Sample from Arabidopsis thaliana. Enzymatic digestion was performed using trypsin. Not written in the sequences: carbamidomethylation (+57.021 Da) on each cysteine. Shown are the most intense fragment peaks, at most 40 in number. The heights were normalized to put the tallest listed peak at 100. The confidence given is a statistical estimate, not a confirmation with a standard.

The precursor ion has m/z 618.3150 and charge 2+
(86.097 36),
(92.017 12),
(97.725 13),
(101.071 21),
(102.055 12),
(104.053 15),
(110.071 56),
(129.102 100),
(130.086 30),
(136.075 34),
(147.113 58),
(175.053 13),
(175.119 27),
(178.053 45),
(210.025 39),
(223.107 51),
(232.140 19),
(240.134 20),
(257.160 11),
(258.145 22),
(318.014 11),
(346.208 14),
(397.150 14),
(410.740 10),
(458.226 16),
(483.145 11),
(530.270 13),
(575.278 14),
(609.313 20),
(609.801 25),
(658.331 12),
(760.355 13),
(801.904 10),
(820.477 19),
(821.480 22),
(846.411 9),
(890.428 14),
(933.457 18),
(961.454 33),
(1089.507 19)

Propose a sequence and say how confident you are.
MRELQMTAQK (very high, 99%)

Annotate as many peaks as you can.
immonium L/I	86.097
immonium Q	101.071
immonium E	102.055
immonium M	104.053
y1-H2O	129.102
y1-NH3	130.086
y1	147.113
y2-H2O	257.160
y2-NH3	258.145
y3	346.208
b4	530.270
prec-H2O^2+	609.313
prec-NH3^2+	609.801
b5	658.331
b7	890.428
a8	933.457
b8	961.454
b9	1089.507

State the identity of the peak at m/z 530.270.
The ion b4 gives the peak at m/z 530.270; it corresponds to the first 4 residues (MREL), charge 1+.

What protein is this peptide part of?
Clustered mitochondria protein (FMT, F4J5S1), residues 1246 to 1255 (other genes whose proteins hold it: 5).

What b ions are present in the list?
b4, b5, b7, b8 and b9.